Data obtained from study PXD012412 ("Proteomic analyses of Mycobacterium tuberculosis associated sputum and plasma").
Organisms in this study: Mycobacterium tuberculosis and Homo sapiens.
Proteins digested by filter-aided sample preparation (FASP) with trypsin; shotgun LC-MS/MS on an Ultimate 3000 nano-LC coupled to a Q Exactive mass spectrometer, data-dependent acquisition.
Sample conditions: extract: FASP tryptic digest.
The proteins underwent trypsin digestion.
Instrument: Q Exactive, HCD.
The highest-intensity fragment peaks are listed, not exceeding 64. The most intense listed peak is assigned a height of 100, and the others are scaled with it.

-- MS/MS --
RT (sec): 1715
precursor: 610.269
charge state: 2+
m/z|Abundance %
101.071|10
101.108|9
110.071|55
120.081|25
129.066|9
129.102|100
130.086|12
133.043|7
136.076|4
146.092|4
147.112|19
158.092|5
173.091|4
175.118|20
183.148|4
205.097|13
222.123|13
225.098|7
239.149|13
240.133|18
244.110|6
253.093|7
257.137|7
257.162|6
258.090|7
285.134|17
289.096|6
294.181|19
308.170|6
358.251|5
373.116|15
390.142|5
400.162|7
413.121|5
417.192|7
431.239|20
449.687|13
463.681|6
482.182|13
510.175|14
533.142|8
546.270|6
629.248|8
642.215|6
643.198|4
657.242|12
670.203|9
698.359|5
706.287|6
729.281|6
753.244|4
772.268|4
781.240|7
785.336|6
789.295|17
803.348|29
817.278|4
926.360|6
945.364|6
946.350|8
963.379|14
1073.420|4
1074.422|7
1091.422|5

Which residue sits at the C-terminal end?
Lysine, written K.

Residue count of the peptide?
It contains 9 residues.

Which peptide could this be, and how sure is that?
KQC[Carbamidomethyl]PC[Carbamidomethyl]DHFK (99%)

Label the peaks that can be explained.
129.102 y1-H2O | 110.071 immonium H | 803.348 y6 | 120.081 immonium F | 431.239 y3 | 147.112 y1 | 294.181 y2 | 240.133 b2-NH3 | 285.134 internal HF | 789.295 b6 | 373.116 internal PC[Carbamidomethyl]D | 963.379 y7 | 510.175 internal PC[Carbamidomethyl]DH | 239.149 b2-H2O | 657.242 b5-NH3 | 130.086 y1-NH3 | 101.071 immonium Q | 101.108 a1 | 533.142 internal C[Carbamidomethyl]PC[Carbamidomethyl]D | 946.350 y7-NH3 | 400.162 b3-NH3 | 1074.422 y8-NH3 | 258.090 internal C[Carbamidomethyl]P | 417.192 b3 | 253.093 internal DH | 257.137 internal HF-CO | 225.098 internal DH-CO | 133.043 immonium C(cam) | 706.287 y5 | 785.336 y6-H2O | 257.162 b2 | 945.364 y7-H2O | 289.096 internal QC[Carbamidomethyl] | 463.681 b7++ | 926.360 b7 | 546.270 y4 | 1091.422 y8 | 413.121 internal C[Carbamidomethyl]DH | 1073.420 b8 | 772.268 b6-NH3

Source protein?
C-X-C motif chemokine 17 (CXCL17, Q6UXB2, Homo sapiens), residues 73 to 81.

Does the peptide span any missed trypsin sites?
After K1; 1 in total.

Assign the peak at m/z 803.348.
m/z 803.348 is y6: the last 6 residues (PCDHFK), charge 1+.

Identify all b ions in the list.
b2, b3, b6, b7 and b8.